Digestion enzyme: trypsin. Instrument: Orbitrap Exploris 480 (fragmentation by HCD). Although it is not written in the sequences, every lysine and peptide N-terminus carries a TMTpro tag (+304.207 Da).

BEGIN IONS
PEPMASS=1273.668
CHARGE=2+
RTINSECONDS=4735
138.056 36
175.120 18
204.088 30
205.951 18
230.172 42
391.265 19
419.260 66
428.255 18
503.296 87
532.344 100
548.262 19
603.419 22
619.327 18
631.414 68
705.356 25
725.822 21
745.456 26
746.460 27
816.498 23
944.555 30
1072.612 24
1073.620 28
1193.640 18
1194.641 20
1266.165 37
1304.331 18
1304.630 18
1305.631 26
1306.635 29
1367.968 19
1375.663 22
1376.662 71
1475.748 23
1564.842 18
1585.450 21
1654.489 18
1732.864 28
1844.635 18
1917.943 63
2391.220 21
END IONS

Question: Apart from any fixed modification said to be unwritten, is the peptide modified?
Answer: Nope.

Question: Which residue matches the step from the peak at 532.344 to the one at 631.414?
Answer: They sit 99.070 apart, and that matches valine (V) (residue mass 99.068).

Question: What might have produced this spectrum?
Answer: NLVNAQQVAGSAQQQSDQSIR (prob. 0.90)

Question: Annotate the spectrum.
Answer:
mz,ion
532.344,b2
503.296,y4
631.414,b3
419.260,b1
944.555,b6
1306.635,y12 2nd isotope
1073.620,b7 isotope
745.456,b4
1305.631,y12 isotope
705.356,y6
1072.612,b7
816.498,b5
1375.663,y13
603.419,a3
391.265,a1
175.120,y1
1304.630,y12

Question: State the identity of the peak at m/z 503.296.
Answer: m/z 503.296 = y4; the last 4 residues (QSIR), charge 1+.

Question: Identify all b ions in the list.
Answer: b1, b2, b3, b4, b5, b6 and b7.